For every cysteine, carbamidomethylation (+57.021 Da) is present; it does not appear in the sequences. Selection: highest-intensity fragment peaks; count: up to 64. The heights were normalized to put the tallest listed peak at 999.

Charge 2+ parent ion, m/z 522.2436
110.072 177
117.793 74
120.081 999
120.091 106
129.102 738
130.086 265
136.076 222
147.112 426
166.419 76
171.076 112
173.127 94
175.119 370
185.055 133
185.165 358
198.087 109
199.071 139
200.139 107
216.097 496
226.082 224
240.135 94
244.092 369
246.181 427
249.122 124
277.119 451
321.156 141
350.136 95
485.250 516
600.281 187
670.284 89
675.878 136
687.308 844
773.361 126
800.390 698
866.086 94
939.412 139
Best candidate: NELSDFYR (confidence 0.99)
Modified residues: none
Explained intensity: 54%
Order taken from the database: N1-E2, F6-Y7
Peak annotations:
175.119	y1 +R
485.250	y3 +FY
600.281	y4 +D
687.308	y5 +S
800.390	y6 +L
244.092	b2 +NE
321.156	y2-NH3
670.284	y5-NH3
226.082	b2-H2O
216.097	a2
350.136	int. SDF
120.081	immonium F
136.076	immonium Y

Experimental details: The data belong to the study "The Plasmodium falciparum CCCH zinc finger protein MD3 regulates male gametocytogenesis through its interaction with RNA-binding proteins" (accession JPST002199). The study asks how the CCCH zinc finger protein MD3 controls male gametocyte development in Plasmodium falciparum. Proximity labelling (BioID) of MD3 in gametocytes, followed by mass spectrometry of the biotinylated proteins, was used to map its interaction network. The digesting enzyme was trypsin. The experiment used HCD for fragmentation.